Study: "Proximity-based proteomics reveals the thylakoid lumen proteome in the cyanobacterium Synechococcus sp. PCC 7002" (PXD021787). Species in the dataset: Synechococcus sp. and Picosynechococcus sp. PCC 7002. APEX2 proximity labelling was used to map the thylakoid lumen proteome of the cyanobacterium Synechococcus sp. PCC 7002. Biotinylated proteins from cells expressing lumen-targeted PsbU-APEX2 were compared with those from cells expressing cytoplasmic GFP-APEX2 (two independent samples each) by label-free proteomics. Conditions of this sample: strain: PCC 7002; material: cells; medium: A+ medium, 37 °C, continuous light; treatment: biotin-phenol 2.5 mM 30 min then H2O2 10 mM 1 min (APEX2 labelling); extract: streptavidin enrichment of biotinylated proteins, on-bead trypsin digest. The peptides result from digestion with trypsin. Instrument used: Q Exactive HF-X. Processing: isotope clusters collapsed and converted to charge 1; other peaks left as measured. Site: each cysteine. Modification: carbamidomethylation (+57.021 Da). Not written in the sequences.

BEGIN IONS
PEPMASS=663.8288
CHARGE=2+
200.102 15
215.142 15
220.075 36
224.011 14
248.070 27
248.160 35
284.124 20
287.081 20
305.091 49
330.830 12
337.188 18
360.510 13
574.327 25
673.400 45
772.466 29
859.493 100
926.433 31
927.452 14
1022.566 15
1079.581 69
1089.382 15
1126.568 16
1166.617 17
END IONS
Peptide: CSGYSVVNLTAR
ID confidence: 0.99
Modifications: only the fixed ones | Elemental formula: C55H91N17O19S | Theoretical neutral mass: 1325.6398 Da | Error: +2.5 ppm | Share of listed intensity explained: 67% | Backbone bonds with an ion: 7 of 11 | Source protein: NAD(P)H-quinone oxidoreductase subunit N (ndhN, B1XK97) | Location: 40-51 | Observed mass: 1325.643 Da
Ions assigned: 859.493 (y8) | 1079.581 (y10) | 305.091 (b3) | 673.400 (y6) | 220.075 (a2) | 772.466 (y7) | 248.070 (b2) | 574.327 (y5) | 287.081 (b3-H2O) | 1166.617 (y11) | 1022.566 (y9)